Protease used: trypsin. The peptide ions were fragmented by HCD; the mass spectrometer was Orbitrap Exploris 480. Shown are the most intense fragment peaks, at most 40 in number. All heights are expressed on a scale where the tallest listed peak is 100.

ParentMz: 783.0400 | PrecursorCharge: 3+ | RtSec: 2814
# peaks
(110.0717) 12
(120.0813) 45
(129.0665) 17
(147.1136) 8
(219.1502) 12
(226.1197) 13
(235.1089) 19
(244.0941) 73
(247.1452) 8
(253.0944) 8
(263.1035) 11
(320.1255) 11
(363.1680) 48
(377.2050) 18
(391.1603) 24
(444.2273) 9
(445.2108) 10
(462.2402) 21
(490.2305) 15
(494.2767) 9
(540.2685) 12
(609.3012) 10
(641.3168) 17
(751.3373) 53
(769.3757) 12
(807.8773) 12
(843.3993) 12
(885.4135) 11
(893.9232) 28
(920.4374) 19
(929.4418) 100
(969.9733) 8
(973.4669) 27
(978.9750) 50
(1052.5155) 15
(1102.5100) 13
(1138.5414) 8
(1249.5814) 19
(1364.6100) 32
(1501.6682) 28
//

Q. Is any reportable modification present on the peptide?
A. No, nothing to report.

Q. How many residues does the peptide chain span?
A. Length: 21 residues.

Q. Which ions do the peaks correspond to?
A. 110.0717 immonium H; 120.0813 immonium F; 129.0665 b2; 147.1136 y1; 219.1502 internal FV-28; 235.1089 internal DF-28; 244.0941 b3; 247.1452 internal FV; 253.0944 internal HD; 263.1035 internal DF; 320.1255 internal GDF; 363.1680 a4; 377.2050 y3; 391.1603 b4; 462.2402 a5; 490.2305 b5; 540.2685 y4; 641.3168 y5; 751.3373 y12^2+; 769.3757 y6; 807.8773 y13^2+; 843.3993 y14^2+; 885.4135 y15-17^2+; 893.9232 y15^2+; 920.4374 y16-18^2+; 929.4418 y16^2+; 969.9733 y17-18^2+; 973.4669 y8; 978.9750 y17^2+; 1052.5155 y18^2+; 1102.5100 y9; 1138.5414 y20^2+; 1249.5814 y10; 1364.6100 y11; 1501.6682 y12

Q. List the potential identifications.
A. AGDFVATAIHDFEGFQTYTEK
Confidence: 99%
Next best: n/a

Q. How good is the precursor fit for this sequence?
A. The calculated value is m/z 783.0341, and the resulting error is +7.5 ppm.

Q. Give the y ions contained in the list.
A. y1, y3, y4, y5, y6, y8, y9, y10, y11, y12, y13, y14, y15, y16, y17, y18 and y20.

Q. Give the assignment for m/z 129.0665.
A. Peak m/z 129.0665 -> b2: the first 2 residues (AG), charge 1+.